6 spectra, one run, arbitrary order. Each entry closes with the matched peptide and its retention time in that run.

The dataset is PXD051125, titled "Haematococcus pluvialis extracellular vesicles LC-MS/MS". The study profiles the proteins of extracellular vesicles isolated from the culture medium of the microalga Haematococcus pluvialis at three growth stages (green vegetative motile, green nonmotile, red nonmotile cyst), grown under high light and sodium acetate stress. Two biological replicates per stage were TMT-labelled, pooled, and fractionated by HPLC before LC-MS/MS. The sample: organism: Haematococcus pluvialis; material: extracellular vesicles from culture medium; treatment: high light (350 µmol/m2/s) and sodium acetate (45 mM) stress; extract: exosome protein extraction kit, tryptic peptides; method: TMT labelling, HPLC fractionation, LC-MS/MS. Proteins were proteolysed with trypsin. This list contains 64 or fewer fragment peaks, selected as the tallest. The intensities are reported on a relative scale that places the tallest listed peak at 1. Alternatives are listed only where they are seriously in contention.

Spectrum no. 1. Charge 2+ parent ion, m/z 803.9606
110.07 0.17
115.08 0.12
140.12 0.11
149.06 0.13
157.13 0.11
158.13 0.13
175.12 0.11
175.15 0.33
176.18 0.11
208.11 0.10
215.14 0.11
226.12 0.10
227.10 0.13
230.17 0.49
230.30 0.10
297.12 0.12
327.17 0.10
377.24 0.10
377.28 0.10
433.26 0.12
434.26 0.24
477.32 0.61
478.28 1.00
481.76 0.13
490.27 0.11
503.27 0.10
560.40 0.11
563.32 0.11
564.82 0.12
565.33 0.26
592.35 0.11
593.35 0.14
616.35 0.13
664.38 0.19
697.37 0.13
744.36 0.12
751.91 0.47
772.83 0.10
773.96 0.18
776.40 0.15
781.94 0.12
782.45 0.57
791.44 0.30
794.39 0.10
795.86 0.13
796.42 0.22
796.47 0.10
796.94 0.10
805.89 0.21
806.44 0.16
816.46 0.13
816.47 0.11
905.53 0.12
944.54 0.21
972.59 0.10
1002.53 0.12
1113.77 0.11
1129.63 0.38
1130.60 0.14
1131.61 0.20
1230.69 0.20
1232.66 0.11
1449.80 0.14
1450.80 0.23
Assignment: [+229.1629]-FTPQLQADTK[+229.1629] (prob. 0.99)
Peaks accounted for: 478.28 = b2, 477.32 = y2, 230.17 = tag ion, 1129.63 = y8, 791.44 = y5, 565.33 = y8^2+, 944.54 = b6, 1230.69 = y9, 1130.60 = b8, 816.47 = b5, 592.35 = y3, 327.17 = internal TPQ, 377.24 = b1
Retention time: 32.7 min

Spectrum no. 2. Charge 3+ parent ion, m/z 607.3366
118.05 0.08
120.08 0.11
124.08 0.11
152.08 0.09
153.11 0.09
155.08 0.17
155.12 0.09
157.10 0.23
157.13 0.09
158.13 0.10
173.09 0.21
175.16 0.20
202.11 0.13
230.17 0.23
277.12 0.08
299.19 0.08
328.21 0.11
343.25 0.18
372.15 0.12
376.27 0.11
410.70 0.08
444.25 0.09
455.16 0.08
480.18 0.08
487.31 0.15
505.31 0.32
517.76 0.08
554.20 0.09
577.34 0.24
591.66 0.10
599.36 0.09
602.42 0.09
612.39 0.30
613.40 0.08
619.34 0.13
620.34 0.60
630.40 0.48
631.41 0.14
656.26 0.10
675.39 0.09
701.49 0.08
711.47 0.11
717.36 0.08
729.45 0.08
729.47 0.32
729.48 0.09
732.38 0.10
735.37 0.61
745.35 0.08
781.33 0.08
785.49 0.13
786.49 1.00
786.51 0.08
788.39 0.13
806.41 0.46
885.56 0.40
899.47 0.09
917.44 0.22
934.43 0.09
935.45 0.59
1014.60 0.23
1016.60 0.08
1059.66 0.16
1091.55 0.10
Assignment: [+229.1629]-ILSSVGVEADDEK[+229.1629] (prob. 0.99)
Peaks accounted for: 786.49 = b6, 735.37 = y4, 620.34 = y3, 935.45 = y6, 630.40 = b4, 806.41 = y5, 885.56 = b7, 505.31 = y2, 729.47 = b5, 612.39 = b4-H2O, 157.10 = internal VG, 230.17 = tag ion, 1014.60 = b8, 917.44 = y6-H2O, 343.25 = b1, 487.31 = y2-H2O, 788.39 = y5-H2O, 376.27 = y1, 711.47 = b5-H2O, 1091.55 = y8, 517.76 = y7^2+, 717.36 = y4-H2O
Retention time: 38.3 min

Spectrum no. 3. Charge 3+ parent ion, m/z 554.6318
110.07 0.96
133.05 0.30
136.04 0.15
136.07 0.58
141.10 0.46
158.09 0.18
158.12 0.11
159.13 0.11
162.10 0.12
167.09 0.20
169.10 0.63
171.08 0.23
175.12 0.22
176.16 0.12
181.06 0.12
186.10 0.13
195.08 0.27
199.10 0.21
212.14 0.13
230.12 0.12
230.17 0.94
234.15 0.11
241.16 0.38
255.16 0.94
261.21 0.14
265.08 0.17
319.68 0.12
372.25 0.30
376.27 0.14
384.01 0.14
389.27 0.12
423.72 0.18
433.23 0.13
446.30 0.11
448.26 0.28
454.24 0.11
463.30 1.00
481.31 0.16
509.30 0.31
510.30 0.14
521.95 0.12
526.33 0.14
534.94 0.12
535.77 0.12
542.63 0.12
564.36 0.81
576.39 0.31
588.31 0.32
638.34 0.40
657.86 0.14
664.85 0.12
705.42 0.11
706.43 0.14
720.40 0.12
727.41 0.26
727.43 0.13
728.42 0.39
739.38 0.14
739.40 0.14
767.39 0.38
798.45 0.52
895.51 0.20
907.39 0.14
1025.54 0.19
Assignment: [+229.1629]-AAHEEPAYTSK[+229.1629] (prob. 0.99)
Peaks accounted for: 463.30 = y2, 110.07 = imm. H, 255.16 = b3^2+, 230.17 = tag ion, 564.36 = y3, 169.10 = internal PA, 136.07 = imm. Y, 798.45 = y5, 638.34 = b4, 767.39 = b5, 509.30 = b3, 372.25 = b2, 448.26 = y6^2+, 895.51 = y6, 423.72 = b6-H2O^2+, 481.31 = a3, 376.27 = y1, 727.43 = y4, 319.68 = b4^2+
Retention time: 13.6 min

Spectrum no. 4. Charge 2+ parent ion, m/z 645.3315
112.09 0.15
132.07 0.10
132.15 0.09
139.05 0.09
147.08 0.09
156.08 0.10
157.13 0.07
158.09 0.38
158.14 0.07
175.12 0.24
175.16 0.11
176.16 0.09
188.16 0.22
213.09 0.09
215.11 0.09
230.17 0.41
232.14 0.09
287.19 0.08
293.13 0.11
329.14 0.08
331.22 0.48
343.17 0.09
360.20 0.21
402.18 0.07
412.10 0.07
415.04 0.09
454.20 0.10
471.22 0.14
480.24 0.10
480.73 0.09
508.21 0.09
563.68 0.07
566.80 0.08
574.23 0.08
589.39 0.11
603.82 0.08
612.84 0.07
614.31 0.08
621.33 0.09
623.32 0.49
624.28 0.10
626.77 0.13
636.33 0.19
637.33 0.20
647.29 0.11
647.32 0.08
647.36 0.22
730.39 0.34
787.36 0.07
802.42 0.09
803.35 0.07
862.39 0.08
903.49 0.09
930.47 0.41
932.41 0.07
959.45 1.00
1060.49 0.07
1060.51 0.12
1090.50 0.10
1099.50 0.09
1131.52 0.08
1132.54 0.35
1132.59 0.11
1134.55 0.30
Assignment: [+229.1629]-TPGSSAAEQGR (prob. 0.99)
Peaks accounted for: 959.45 = y10, 331.22 = b1, 930.47 = b8, 230.17 = tag ion, 158.09 = y1-NH3, 730.39 = b6, 175.12 = y1, 360.20 = y3, 636.33 = precursor-H2O^2+, 112.09 = imm. R-NH3, 471.22 = y10-H2O^2+, 480.24 = y10^2+, 232.14 = y2, 215.11 = y2-NH3, 343.17 = y3-NH3, 329.14 = internal AEQ, 862.39 = y9, 787.36 = y8-H2O
Retention time: 8.0 min

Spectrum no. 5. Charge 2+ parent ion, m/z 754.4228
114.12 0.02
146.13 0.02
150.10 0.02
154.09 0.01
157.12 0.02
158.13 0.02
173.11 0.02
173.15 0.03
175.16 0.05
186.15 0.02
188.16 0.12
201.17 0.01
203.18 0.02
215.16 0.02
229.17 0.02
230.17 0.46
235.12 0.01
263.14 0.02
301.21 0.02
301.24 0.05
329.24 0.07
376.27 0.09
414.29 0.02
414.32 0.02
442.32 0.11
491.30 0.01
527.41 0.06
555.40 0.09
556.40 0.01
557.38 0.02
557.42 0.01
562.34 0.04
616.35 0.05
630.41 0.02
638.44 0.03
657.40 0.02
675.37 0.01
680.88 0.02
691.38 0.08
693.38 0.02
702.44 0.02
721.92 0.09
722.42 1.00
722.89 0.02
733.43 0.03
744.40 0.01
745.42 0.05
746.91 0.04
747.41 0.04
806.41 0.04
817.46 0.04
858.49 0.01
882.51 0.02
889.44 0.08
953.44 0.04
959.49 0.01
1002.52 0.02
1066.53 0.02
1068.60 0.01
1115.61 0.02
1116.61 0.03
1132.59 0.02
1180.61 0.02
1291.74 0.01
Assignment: [+229.1629]-VLIM[+15.9949]DEADK[+229.1629] (prob. 0.99)
Peaks accounted for: 722.42 = precursor-CH4SO^2+, 230.17 = tag ion, 442.32 = b2, 555.40 = b3, 376.27 = y1, 691.38 = y4, 889.44 = y6-CH4SO, 329.24 = b1, 527.41 = a3, 301.24 = a1, 745.42 = precursor-H2O^2+, 562.34 = y3, 953.44 = y6, 806.41 = y5, 817.46 = b5, 1116.61 = y8-CH4SO M+1, 638.44 = b4-CH4SO, 1002.52 = y7-CH4SO, 882.51 = b6-CH4SO, 1115.61 = y8-CH4SO, 1066.53 = y7, 702.44 = b4, 414.32 = a2, 491.30 = y2
Retention time: 31.3 min

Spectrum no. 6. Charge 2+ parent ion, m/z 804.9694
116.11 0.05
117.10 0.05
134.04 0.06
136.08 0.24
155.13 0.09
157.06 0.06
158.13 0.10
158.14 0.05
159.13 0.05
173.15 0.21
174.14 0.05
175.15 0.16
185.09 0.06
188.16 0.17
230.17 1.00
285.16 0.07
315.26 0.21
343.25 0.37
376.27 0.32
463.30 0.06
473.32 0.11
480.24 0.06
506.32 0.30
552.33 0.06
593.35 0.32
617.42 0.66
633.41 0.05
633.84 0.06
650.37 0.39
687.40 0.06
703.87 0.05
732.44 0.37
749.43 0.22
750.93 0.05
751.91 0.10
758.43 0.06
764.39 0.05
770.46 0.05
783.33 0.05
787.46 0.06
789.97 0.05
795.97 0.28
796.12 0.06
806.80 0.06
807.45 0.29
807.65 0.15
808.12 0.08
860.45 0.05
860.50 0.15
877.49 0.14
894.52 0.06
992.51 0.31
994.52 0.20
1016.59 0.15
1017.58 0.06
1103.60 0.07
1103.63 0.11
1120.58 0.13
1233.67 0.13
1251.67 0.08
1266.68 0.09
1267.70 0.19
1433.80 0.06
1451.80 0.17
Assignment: [+229.1629]-IYSGVQDQLK[+229.1629] (prob. 0.99)
Peaks accounted for: 230.17 = tag ion, 617.42 = y3, 650.37 = b4, 343.25 = b1, 732.44 = y4, 376.27 = y1, 593.35 = b3, 992.51 = b7, 506.32 = b2, 795.97 = precursor-H2O^2+, 136.08 = imm. Y, 749.43 = b5, 315.26 = a1, 860.50 = y5, 1016.59 = y7, 877.49 = b6, 1120.58 = b8, 1233.67 = b9, 1103.63 = y8, 1266.68 = y9, 633.84 = y9^2+, 552.33 = y8^2+
Retention time: 33.1 min